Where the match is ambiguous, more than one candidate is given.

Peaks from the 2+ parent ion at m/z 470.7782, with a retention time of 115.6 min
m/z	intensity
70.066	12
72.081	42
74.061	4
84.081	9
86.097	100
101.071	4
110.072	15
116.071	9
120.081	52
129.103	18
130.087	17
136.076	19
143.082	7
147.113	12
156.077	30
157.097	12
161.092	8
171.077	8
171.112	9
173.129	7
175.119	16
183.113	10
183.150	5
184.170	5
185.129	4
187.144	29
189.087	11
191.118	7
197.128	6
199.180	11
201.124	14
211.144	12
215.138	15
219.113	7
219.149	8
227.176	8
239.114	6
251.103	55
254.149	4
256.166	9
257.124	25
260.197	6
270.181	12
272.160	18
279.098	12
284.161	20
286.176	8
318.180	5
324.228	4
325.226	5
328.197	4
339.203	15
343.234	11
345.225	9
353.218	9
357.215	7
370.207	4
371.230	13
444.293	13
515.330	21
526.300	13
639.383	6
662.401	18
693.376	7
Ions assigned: y_1 +H 156.08, y_2 +T 257.12, y_3 +L 370.21, y_5 +GV 526.30, y_6 +L 639.38, b_2 +ST 189.09, y_2-H2O 239.11, b_2-H2O 171.08, b_3-H2O 284.16, a_2 161.09, LGV internal 270.18, GVLT internal 371.23, imm(V) 72.08, imm(T) 74.06, imm(L/I) 86.10, imm(H) 110.07
Candidate peptides:
#1 STLLGVLTH | 99%
Modifications: none
Elemental formula: C42H73N11O13
Precursor mass error: +3.1 ppm
Share of listed intensity explained: 35%
Bond coverage: 6 of 8
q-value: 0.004
Order taken from the database: S1-T2, G5-V6

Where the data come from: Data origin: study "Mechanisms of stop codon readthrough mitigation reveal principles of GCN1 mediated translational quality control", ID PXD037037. The study's record names Caenorhabditis elegans and Homo sapiens. Proteolytic enzyme: trypsin. Instrument: Q Exactive HF (fragmentation by HCD).